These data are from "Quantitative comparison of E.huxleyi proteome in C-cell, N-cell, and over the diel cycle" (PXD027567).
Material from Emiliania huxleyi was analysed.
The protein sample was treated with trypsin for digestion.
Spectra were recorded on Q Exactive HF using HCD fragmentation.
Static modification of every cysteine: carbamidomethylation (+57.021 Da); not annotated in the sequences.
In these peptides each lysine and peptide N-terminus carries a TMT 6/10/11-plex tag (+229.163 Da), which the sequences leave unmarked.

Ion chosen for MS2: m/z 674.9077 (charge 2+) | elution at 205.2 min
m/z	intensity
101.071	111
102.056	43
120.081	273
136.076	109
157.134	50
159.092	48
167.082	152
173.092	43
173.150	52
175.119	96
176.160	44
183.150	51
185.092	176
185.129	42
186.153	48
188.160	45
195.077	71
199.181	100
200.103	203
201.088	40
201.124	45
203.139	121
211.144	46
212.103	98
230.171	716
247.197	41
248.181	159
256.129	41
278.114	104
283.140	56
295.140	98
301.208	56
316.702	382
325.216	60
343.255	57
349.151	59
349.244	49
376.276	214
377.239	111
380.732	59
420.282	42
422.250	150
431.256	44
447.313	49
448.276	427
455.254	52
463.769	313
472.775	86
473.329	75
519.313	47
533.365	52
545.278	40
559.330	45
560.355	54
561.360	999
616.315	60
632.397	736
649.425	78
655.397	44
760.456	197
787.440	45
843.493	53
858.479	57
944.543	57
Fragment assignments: 101.071 is Q immonium, 120.081 is F immonium, 185.129 is y2-H2O, 203.139 is y2, 230.171 is whole tag, 349.244 is a1, 377.239 is b1, 420.282 is a2, 448.276 is b2, 533.365 is a3, 561.360 is b3, 632.397 is b4, 760.456 is b5, 843.493 is b6-H2O, 944.543 is b7-H2O
What it could be:
#1 FAIAQTTAIIA [almost certain, 99%]
Molecular formula: C60[13C]4H106N13[15N]O17; Precursor error: +3.2 ppm; Share of listed intensity explained: 49%; Bond coverage: 6 of 10